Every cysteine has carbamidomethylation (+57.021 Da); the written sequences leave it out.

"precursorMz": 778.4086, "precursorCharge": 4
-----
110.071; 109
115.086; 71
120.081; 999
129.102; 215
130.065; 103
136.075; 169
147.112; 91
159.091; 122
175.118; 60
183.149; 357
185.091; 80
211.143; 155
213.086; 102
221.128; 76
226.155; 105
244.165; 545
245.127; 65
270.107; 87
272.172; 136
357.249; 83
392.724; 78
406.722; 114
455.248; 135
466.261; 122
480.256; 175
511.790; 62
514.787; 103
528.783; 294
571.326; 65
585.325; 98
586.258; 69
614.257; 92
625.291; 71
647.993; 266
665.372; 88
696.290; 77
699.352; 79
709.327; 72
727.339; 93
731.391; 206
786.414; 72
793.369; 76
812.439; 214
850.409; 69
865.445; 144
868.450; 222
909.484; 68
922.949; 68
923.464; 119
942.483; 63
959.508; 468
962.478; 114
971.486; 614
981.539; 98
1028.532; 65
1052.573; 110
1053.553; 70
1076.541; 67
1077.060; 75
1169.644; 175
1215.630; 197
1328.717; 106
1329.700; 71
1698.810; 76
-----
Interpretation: KHQGTLFFPLPDGTGWLYALHGTSELPK
P(correct): 99%
Other possibilities: -
Mods: none
Calculated mass: 3109.6025 Da
Explained intensity: 76%
Source protein: Hydrocephalus-inducing protein homolog (HYDIN, Q4G0P3)
Protein positions: 4702-4729
Organism: Homo sapiens
Residues whose order the peaks leave open: K1-L6, P11-D12, G13-T14, G15-W16, G22-E25
Ions assigned: imm(H) 110.071, imm(F) 120.081, y1-H2O 129.102, imm(Y) 136.075, y1 147.112, imm(W) 159.091, PL-CO internal 183.149, PD-CO internal 185.091, PL internal 211.143, PD internal 213.086, y2-H2O 226.155, y2 244.165, FP internal 245.127, PDG internal 270.107, y3 357.249, b7++ 406.722, b8++ 480.256, b9++ 528.783, b10++ 585.325, PDGTGW internal 614.257, y18+++ 647.993, b6 665.372, y7 731.391, y14++ 786.414, b7 812.439, y16++ 865.445, y8 868.450, b8-NH3 942.483, b8 959.508, y18-H2O++ 962.478, y18++ 971.486, y9 981.539, y10 1052.573, b10 1169.644, y11 1215.630, y12 1328.717

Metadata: Sample source (organism): Homo sapiens. Conditions of this sample: material: ejaculated spermatozoa. The digestion used trypsin. Fragmentation technique: HCD.